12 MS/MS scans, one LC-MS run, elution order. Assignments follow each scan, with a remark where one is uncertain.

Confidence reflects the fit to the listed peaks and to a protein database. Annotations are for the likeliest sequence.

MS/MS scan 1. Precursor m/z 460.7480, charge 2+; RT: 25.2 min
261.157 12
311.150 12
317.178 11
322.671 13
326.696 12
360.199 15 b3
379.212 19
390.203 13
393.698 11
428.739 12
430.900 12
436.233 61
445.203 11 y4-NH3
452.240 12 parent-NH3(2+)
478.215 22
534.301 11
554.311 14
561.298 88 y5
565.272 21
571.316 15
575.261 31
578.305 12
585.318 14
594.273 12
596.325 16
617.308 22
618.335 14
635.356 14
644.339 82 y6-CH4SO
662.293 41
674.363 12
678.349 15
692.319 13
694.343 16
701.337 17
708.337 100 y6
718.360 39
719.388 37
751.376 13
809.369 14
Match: LVM[Oxidation]VATDR [probable]
Molecular formula: C38H69N11O13S | Calculated monoisotopic mass: 919.4797 Da | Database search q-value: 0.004

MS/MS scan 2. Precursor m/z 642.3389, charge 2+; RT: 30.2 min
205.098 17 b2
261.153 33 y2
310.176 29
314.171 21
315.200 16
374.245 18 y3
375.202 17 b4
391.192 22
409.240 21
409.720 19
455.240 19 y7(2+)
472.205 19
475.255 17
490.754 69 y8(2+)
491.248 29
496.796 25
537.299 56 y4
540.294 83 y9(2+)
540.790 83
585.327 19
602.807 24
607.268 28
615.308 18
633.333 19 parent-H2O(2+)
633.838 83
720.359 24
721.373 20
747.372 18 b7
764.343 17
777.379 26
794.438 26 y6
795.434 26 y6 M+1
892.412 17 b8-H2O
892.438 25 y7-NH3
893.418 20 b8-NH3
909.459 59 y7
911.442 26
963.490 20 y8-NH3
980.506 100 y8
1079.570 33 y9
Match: GFVADKEYLNK [confident]
Molecular formula: C59H90N14O18 | Calculated monoisotopic mass: 1282.6558 Da | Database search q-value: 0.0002

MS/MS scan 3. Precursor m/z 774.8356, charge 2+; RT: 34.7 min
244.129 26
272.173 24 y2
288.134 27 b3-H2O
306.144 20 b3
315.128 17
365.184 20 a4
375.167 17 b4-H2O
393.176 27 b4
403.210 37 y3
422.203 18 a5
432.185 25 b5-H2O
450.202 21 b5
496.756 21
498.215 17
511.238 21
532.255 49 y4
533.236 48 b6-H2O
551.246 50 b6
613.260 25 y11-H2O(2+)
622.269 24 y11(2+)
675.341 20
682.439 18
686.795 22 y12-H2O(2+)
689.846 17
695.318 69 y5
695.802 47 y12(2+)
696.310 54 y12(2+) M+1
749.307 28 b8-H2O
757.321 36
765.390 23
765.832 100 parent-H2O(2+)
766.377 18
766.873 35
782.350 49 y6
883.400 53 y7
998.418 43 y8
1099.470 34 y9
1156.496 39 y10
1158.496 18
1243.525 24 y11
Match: GTFSGTDTSYEMPR [confident]
Molecular formula: C65H97N17O25S | Calculated monoisotopic mass: 1547.6562 Da | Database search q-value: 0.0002

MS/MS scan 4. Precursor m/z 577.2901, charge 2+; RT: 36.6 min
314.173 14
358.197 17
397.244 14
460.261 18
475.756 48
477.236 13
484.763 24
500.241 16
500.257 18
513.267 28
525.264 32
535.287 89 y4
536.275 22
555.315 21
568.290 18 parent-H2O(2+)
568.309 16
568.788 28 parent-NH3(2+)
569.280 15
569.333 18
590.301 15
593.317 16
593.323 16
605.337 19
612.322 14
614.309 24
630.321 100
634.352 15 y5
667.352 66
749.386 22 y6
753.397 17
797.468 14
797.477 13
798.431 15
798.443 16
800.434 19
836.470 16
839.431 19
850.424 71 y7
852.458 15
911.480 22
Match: GFVTDVPQYK [probable]
Molecular formula: C54H80N12O16 | Calculated monoisotopic mass: 1152.5815 Da | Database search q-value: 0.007

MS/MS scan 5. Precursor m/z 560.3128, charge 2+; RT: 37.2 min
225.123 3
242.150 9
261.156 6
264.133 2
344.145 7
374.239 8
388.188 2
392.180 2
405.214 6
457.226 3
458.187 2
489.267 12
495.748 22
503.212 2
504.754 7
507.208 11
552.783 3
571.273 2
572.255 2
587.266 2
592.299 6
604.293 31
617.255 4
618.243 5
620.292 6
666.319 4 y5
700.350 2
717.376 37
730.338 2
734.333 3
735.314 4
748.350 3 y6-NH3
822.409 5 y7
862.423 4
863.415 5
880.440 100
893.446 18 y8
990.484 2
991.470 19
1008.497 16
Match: LIAGVNETFR [probable]
Molecular formula: C50H82N14O15 | Calculated monoisotopic mass: 1118.6084 Da | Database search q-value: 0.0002
Another precursor seems to contribute: IQYLDDLNK (2+, m/z 561.30): b2 242.150, y2 261.156, y3 374.239, b3 405.214, y4 489.267, y5 604.293, y6 717.376, y7 880.440, y8 1008.497

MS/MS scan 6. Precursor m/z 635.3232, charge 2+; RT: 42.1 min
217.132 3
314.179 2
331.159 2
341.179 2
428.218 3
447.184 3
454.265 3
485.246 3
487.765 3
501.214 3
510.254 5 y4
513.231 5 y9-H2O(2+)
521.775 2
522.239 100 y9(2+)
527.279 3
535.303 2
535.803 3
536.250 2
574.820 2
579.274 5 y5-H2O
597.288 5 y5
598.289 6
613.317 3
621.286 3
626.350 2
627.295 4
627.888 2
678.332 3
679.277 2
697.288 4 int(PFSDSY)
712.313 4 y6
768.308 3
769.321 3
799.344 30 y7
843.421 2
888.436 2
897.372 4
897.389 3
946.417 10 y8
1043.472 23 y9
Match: LLPFSDSYAEK [confident]
Molecular formula: C59H88N12O19 | Calculated monoisotopic mass: 1268.6289 Da | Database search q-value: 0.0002

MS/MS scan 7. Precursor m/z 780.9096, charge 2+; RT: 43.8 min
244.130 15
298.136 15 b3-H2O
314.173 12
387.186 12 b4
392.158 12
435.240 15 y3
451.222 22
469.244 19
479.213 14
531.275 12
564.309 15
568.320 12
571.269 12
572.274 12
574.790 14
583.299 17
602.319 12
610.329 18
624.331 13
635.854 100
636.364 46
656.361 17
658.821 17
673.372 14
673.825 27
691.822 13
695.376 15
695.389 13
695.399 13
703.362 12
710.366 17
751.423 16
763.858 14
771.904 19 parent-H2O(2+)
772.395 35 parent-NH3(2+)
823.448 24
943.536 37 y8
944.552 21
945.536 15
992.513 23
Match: DTVASGSPINAIM[Oxidation]LR [possible]

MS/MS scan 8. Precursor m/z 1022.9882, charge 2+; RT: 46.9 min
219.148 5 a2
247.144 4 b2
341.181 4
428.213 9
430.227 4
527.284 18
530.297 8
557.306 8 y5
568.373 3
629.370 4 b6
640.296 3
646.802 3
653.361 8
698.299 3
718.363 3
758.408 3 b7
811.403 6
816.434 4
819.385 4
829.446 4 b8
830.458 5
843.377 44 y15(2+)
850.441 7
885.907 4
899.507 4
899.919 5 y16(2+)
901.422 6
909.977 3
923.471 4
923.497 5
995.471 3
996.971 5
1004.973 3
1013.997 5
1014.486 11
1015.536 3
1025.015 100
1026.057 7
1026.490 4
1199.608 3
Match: FVIPTAEAYGEYM[Oxidation]PEGVR [probable]
Molecular formula: C93H137N21O29S | Calculated monoisotopic mass: 2043.9612 Da | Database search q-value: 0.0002

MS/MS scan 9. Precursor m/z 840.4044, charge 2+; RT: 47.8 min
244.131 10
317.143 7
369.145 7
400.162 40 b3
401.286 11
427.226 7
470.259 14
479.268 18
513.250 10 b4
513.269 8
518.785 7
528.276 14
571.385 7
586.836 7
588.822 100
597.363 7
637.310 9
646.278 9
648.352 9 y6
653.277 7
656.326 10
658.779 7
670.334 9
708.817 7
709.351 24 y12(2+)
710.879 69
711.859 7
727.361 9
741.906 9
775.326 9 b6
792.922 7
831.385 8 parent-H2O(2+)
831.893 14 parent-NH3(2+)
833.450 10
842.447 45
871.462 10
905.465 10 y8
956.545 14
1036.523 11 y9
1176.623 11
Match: FDHIMMAWETSIAK [probable]
Molecular formula: C76H114N18O21S2 | Calculated monoisotopic mass: 1678.7847 Da | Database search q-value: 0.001

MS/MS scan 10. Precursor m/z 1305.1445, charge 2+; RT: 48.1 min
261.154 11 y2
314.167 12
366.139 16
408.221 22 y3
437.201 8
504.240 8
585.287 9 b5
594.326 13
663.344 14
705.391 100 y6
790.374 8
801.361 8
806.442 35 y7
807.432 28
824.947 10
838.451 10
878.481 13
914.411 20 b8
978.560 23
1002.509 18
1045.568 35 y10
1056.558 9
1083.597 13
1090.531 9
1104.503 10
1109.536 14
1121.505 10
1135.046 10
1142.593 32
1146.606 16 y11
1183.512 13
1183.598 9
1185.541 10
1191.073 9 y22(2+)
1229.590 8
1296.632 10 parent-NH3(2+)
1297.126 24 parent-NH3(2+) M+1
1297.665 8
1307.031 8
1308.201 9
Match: EVLQDTNNSTVDFTPAATPSLFNK [probable]
Molecular formula: C114H177N29O41 | Calculated monoisotopic mass: 2608.2657 Da | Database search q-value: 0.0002

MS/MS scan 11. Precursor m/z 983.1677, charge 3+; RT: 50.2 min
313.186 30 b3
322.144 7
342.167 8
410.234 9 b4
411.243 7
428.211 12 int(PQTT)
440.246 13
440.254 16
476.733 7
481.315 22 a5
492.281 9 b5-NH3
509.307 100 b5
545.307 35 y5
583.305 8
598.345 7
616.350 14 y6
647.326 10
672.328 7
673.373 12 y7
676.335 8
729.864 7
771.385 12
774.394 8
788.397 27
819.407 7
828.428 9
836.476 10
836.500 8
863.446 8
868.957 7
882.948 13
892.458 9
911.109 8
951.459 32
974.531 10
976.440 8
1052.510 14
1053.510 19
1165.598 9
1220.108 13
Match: VVNPVPQTTFTGENGLQLTYNGAPMLGK selected as M+1 [possible]

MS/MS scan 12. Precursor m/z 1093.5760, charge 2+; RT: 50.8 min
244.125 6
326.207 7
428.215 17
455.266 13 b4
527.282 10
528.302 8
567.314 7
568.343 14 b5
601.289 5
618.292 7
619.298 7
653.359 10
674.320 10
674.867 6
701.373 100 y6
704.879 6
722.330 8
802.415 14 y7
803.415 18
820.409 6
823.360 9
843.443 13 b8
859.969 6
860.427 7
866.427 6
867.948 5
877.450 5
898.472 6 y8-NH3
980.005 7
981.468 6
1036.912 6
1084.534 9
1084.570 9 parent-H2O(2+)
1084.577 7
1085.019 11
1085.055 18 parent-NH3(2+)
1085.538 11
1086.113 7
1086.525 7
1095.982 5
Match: NNLIISGMGGVNTLTPPAFNR [probable]
Molecular formula: C95H156N28O29S | Calculated monoisotopic mass: 2185.1314 Da | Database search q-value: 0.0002

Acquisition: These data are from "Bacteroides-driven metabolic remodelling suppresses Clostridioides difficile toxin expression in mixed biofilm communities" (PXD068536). Species of origin: Phocaeicola dorei CL02T00C15. Peptides were generated by digestion with trypsin. Run on timsTOF Pro.